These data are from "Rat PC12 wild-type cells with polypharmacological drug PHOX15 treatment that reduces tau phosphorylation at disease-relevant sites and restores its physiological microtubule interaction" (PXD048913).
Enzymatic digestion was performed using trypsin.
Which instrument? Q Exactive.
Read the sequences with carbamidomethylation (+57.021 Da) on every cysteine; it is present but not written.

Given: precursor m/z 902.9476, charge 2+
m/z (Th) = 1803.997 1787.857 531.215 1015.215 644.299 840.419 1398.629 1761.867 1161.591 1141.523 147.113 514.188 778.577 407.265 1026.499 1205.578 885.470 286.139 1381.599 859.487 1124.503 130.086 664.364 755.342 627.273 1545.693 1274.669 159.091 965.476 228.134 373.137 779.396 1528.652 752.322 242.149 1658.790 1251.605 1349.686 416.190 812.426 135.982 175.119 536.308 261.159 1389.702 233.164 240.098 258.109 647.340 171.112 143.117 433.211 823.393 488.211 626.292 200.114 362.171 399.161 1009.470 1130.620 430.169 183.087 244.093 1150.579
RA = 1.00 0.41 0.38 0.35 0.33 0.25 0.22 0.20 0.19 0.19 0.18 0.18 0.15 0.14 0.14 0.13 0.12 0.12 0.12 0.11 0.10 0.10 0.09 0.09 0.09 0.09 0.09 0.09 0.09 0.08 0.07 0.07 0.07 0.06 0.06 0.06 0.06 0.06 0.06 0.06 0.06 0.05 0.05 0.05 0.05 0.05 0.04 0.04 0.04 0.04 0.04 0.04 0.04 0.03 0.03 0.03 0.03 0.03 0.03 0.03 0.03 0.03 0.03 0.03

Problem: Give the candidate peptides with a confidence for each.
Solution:
- [Carbamyl]-RTDDIPVWDQEFLK (probable)

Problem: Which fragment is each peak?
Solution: 147.113 y1; 407.265 y3; 536.308 y4; 664.364 y5; 779.396 y6; 965.476 y7; 1161.591 y9; 1274.669 y10; 1389.702 y11; 200.114 b1; 416.190 b3; 531.215 b4; 644.299 b5; 840.419 b7; 1026.499 b8; 1141.523 b9; 1398.629 b11; 1545.693 b12; 1658.790 b13; 130.086 y1-NH3; 647.340 y5-NH3; 399.161 b3-NH3; 514.188 b4-NH3; 626.292 b5-H2O; 627.273 b5-NH3; 823.393 b7-NH3; 1009.470 b8-NH3; 1124.503 b9-NH3; 1381.599 b11-NH3; 812.426 a7; 233.164 internal FL-CO; 240.098 internal QE-H2O; 244.093 internal DQ; 258.109 internal QE; 261.159 internal FL; 373.137 internal DQE; 430.169 internal WDQ; 159.091 immonium W

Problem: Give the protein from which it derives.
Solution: S-phase kinase-associated protein 1 (Skp1, Q6PEC4), residues 81 to 94; number of other genes with the same peptide: 1.

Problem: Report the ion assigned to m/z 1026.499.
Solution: The identity of the m/z 1026.499 peak is b8: the first 8 residues (RTDDIPVW), charge 1+.

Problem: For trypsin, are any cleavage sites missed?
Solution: The chain stayed uncut after R1, which makes 1.

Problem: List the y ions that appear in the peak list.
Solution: y1, y3, y4, y5, y6, y7, y9, y10 and y11.